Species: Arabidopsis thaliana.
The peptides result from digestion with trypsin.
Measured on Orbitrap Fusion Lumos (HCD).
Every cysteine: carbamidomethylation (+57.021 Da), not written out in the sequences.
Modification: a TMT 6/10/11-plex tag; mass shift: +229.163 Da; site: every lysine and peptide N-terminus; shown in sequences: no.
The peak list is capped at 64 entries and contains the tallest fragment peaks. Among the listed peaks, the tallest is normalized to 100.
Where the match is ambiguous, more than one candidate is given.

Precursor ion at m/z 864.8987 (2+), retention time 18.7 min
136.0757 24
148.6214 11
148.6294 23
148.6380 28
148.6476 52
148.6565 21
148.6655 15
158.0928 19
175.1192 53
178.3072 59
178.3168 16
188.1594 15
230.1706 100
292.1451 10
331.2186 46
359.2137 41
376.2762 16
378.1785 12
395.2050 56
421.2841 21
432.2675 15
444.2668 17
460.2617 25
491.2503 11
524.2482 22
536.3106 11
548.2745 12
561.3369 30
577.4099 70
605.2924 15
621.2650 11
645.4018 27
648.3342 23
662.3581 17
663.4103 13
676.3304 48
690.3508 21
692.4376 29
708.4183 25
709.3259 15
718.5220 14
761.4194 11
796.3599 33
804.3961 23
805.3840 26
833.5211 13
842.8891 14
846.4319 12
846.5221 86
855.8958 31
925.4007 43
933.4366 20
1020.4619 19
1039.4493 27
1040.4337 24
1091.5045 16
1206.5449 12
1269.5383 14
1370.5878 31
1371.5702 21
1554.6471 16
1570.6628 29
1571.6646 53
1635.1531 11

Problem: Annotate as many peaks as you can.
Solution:
136.0757	imm. Y
158.0928	y1-NH3
175.1192	y1
230.1706	tag ion
331.2186	a1
359.2137	b1
378.1785	y3-NH3
395.2050	y3
432.2675	a2
460.2617	b2
524.2482	y4
621.2650	y5-NH3
662.3581	a4
690.3508	b4
709.3259	y6
796.3599	y7
804.3961	b5
855.8958	prec-H2O^2
925.4007	y8
933.4366	b6
1020.4619	b7
1039.4493	y9
1091.5045	b8
1269.5383	y11
1370.5878	y12

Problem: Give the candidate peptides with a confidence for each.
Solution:
  ETTENESANEGYR	99%

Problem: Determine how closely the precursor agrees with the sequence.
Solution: The deviation from the calculated m/z of 864.8973 is +1.6 ppm.

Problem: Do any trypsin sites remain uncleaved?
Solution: No missed cleavages.

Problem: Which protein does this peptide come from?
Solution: Photosystem II protein D1 (psbA, P83755), residues 226 to 238.

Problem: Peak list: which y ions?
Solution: y1, y3, y4, y6, y7, y8, y9, y11 and y12.